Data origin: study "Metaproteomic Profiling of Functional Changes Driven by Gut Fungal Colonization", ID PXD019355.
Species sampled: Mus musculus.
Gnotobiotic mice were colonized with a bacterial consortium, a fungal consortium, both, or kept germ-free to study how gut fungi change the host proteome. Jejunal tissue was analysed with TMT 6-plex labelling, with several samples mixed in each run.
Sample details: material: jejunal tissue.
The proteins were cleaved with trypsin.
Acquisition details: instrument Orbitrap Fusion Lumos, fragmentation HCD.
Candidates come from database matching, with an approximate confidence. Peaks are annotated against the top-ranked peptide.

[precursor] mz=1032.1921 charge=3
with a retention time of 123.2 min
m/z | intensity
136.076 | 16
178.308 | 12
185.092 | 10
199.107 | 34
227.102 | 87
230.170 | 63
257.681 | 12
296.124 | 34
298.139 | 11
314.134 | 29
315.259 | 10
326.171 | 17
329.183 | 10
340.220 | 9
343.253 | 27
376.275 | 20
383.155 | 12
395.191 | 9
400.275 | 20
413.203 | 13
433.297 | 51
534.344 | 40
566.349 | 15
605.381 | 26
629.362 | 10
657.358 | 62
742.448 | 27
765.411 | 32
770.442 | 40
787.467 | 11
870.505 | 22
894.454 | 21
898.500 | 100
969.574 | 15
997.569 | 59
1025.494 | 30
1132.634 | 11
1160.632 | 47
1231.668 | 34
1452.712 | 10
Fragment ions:
y1 +K[+229.1629] 376.275
y2 +G 433.297
y3 +T 534.344
y4 +A 605.381
y5 +C[+57.0215] 765.411
y6 +E 894.454
y7 +M 1025.494
b1 +[+229.1629]-L 343.253
b2 +G 400.275
b4 +PC[+57.0215] 657.358
b5 +L 770.442
b6 +Q 898.500
b7 +V 997.569
b8 +Y 1160.632
b9 +A 1231.668
a1 315.259
a4 629.362
a5 742.448
a6 870.505
a7 969.574
a8 1132.634
internal SP 185.092
internal PE-CO 199.107
internal PE 227.102
internal SPE-H2O 296.124
internal APE 298.139
internal SPE 314.134
internal PEV 326.171
internal PEVS 413.203
imm(Y) 136.076
intact tag 230.170
Peptide call: [+229.1629]-LGPC[+57.0215]LQVYAPEVSPESIMEC[+57.0215]ATGK[+229.1629] - firm
Modifications: a TMT 6/10/11-plex tag on the N-terminus, carbamidomethylation on C4, carbamidomethylation on C20 and a TMT 6/10/11-plex tag on K24; Calculated monoisotopic mass: 3093.5591 Da; Backbone bonds with an ion: 15 of 23; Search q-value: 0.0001; Species: Mus musculus; Measured neutral mass: 3093.554 Da